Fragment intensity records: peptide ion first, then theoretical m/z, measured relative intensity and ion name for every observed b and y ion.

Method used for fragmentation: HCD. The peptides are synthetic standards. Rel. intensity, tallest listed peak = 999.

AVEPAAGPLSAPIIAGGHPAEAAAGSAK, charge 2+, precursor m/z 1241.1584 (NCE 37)
147.11=25 = y_1;
171.11=296 = b_2;
300.16=80 = b_3;
305.18=58 = y_3;
362.20=151 = y_4;
397.21=85 = b_4;
433.24=178 = y_5;
468.25=49 = b_5;
504.28=121 = y_6;
539.28=78 = b_6;
575.31=163 = y_7;
596.30=124 = b_7;
704.36=78 = y_8;
775.39=53 = y_9;
872.45=999 = y_10;
943.51=101 = y_21²⁺;
1009.51=94 = y_11;
1066.53=95 = y_12;
1123.55=301 = y_13;
1194.59=297 = y_14;
1307.67=126 = y_15;
1517.81=504 = y_17;
1588.84=136 = y_18;
1675.88=82 = y_19

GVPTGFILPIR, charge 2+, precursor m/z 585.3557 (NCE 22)
157.10=14 = b_2;
175.12=2 = y_1;
254.15=3 = b_3;
355.20=5 = b_4;
385.26=23 = y_3;
412.22=7 = b_5;
458.78=1 = y_8²⁺;
507.31=999 = y_9²⁺;
556.84=1 = y_10²⁺;
559.29=10 = b_6;
611.42=24 = y_5;
672.37=8 = b_7;
758.49=12 = y_6;
785.46=8 = b_8;
815.51=31 = y_7;
882.51=1 = b_9;
916.56=13 = y_8;
995.59=2 = b_10;
1013.61=32 = y_9

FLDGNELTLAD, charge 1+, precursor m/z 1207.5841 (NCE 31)
205.08=47 = y_2;
261.16=464 = b_2;
376.19=481 = b_3;
433.21=62 = b_4;
547.25=303 = b_5;
676.29=999 = b_6;
789.38=251 = b_7;
890.43=275 = b_8;
1003.51=72 = b_9

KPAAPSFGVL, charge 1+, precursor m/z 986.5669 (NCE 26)
226.15=72 = b_2;
297.19=50 = b_3;
368.23=399 = b_4;
435.26=27 = y_4;
465.28=38 = b_5;
552.31=126 = b_6;
619.34=999 = y_6;
690.38=326 = y_7;
699.38=393 = b_7;
756.40=148 = b_8;
761.42=110 = y_8;
855.47=944 = b_9;
858.47=333 = y_9

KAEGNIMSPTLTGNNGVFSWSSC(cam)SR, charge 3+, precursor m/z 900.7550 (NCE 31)
175.12=158 = y_1;
200.14=34 = b_2;
262.15=76 = y_2;
329.18=37 = b_3;
422.18=56 = y_3;
500.25=44 = b_5;
509.21=227 = y_4;
596.25=417 = y_5;
613.33=168 = b_6;
622.32=41 = b_12²⁺;
744.37=174 = b_7;
782.33=326 = y_6;
793.39=130 = b_16²⁺;
831.40=269 = b_8;
1016.43=999 = y_8;
1029.50=185 = b_10;
1115.49=137 = y_9;
1142.59=162 = b_11;
1172.52=227 = y_10;
1286.56=71 = y_11;
1286.58=71 = y_24²⁺;
1457.62=79 = y_13;
1558.67=62 = y_14

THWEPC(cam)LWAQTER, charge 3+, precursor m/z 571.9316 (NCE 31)
175.12=337 = y_1;
239.11=180 = b_2;
304.16=61 = y_2;
326.15=49 = b_5²⁺;
395.70=66 = y_6²⁺;
405.21=197 = y_3;
406.16=57 = b_6²⁺;
425.19=157 = b_3;
462.71=50 = b_7²⁺;
533.27=501 = y_4;
554.24=489 = b_4;
555.74=50 = b_8²⁺;
580.78=42 = y_9²⁺;
604.30=999 = y_5;
651.29=93 = b_5;
790.38=581 = y_6;
811.32=267 = b_6;
903.47=164 = y_7;
924.40=225 = b_7

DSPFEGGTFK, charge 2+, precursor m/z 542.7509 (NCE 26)
147.11=14 = y_1;
203.07=52 = b_2;
294.18=7 = y_2;
300.12=4 = b_3;
393.20=3 = y_7²⁺;
395.23=3 = y_3;
441.72=999 = y_8²⁺;
447.19=4 = b_4;
452.25=7 = y_4;
485.24=23 = y_9²⁺;
509.27=66 = y_5;
576.23=4 = b_5;
638.31=97 = y_6;
785.38=100 = y_7;
882.44=140 = y_8

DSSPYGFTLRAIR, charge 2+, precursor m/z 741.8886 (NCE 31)
175.12=151 = y_1;
203.07=14 = b_2;
288.20=9 = y_2;
290.10=7 = b_3;
359.24=29 = y_3;
365.24=4 = y_6²⁺;
387.15=10 = b_4;
438.77=9 = y_7²⁺;
467.29=13 = y_8²⁺;
515.34=5 = y_4;
548.82=1 = y_9²⁺;
550.21=2 = b_5;
597.34=158 = y_10²⁺;
607.24=5 = b_6;
628.43=5 = y_5;
640.86=59 = y_11²⁺;
684.38=999 = y_12²⁺;
729.47=12 = y_6;
754.30=2 = b_7;
876.54=4 = y_7;
933.56=13 = y_8;
1096.63=8 = y_9;
1124.54=10 = b_10;
1193.68=21 = y_10;
1195.57=12 = b_11;
1308.66=41 = b_12

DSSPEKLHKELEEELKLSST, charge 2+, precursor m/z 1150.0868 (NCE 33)
203.07=41 = b_2;
207.10=44 = y_2;
290.10=24 = b_3;
294.13=18 = y_3;
387.15=31 = b_4;
407.21=36 = y_4;
516.19=89 = b_5;
535.31=538 = y_5;
632.83=40 = b_11²⁺;
644.29=78 = b_6;
648.39=180 = y_6;
697.35=133 = b_12²⁺;
757.37=452 = b_7;
761.87=183 = b_13²⁺;
777.44=67 = y_7;
826.39=813 = b_14²⁺;
828.45=25 = y_14²⁺;
882.94=955 = b_15²⁺;
892.49=80 = y_15²⁺;
894.43=360 = b_8;
906.48=70 = y_8;
946.98=694 = b_16²⁺;
1003.53=999 = b_17²⁺;
1005.54=182 = y_17²⁺;
1022.53=183 = b_9;
1035.52=33 = y_9;
1047.04=434 = b_18²⁺;
1049.06=54 = y_18²⁺;
1090.56=205 = b_19²⁺;
1092.57=157 = y_19²⁺;
1148.60=51 = y_10;
1151.57=91 = b_10;
1264.65=83 = b_11;
1277.65=32 = y_11;
1393.70=50 = b_12;
1405.74=51 = y_12;
1522.74=23 = b_13;
1542.80=28 = y_13

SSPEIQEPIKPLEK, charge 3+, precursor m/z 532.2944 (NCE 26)
147.11=67 = y_1;
175.07=198 = b_2;
412.77=41 = y_7²⁺;
486.29=69 = y_4;
541.32=46 = y_9²⁺;
597.86=193 = y_10²⁺;
662.38=136 = y_11²⁺;
710.91=999 = y_12²⁺;
824.52=78 = y_7;
953.57=28 = y_8;
1194.71=19 = y_10

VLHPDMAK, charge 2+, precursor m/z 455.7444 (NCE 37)
147.11=365 = y_1;
213.16=56 = b_2;
218.15=287 = y_2;
281.14=33 = y_5²⁺;
281.65=26 = b_5²⁺;
349.19=487 = y_3;
349.67=300 = y_6²⁺;
350.22=505 = b_3;
406.21=17 = y_7²⁺;
447.27=3 = b_4;
464.22=212 = y_4;
561.27=999 = y_5;
693.34=25 = b_6;
698.33=79 = y_6;
764.38=5 = b_7;
811.41=12 = y_7

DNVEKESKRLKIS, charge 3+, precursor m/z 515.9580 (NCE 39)
106.05=316 = y_1;
219.13=121 = y_2;
230.08=999 = b_2;
329.15=99 = b_3;
347.23=45 = y_3;
372.76=17 = y_6²⁺;
416.27=48 = y_7²⁺;
458.19=21 = b_4;
480.80=69 = y_8²⁺;
544.84=306 = y_9²⁺;
609.36=375 = y_10²⁺;
616.41=62 = y_5;
658.90=215 = y_11²⁺;
664.37=136 = b_11²⁺;
720.91=32 = b_12²⁺;
744.51=70 = y_6;
831.54=207 = y_7;
960.58=207 = y_8;
1088.68=46 = y_9;
1217.72=12 = y_10